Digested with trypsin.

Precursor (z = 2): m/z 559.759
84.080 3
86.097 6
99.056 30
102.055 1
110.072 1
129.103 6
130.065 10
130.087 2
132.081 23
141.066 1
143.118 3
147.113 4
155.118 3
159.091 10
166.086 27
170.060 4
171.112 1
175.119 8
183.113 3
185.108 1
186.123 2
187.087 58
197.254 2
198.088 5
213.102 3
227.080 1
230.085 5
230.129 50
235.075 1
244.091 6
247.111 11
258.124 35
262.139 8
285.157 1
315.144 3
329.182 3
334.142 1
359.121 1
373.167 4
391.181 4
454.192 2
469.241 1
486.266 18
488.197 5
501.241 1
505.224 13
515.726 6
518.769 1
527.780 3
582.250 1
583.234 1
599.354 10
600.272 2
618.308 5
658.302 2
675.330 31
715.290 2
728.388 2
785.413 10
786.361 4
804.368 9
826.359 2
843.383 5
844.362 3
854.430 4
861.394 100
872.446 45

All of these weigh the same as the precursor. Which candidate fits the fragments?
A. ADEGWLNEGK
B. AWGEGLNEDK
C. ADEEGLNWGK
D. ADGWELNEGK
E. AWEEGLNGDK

AWGEGLNEDK, labeled B. b and y ions matched: 1 for A, 10 for B, 1 for C, 2 for D and 4 for E.

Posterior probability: 0.99
Matched peaks:
147.113 y1
262.139 y2
391.181 y3
505.224 y4
618.308 y5
675.330 y6
804.368 y7
861.394 y8
258.124 b2
315.144 b3
129.103 y1-H2O
130.087 y1-NH3
373.167 y3-H2O
488.197 y4-NH3
658.302 y6-NH3
786.361 y7-H2O
843.383 y8-H2O
844.362 y8-NH3
515.726 y9-NH3++
230.129 a2
143.118 internal GL-CO
171.112 internal GL
244.091 internal NE
285.157 internal GLN
359.121 internal NED
84.080 imm. K-NH3
86.097 imm. L/I
102.055 imm. E
159.091 imm. W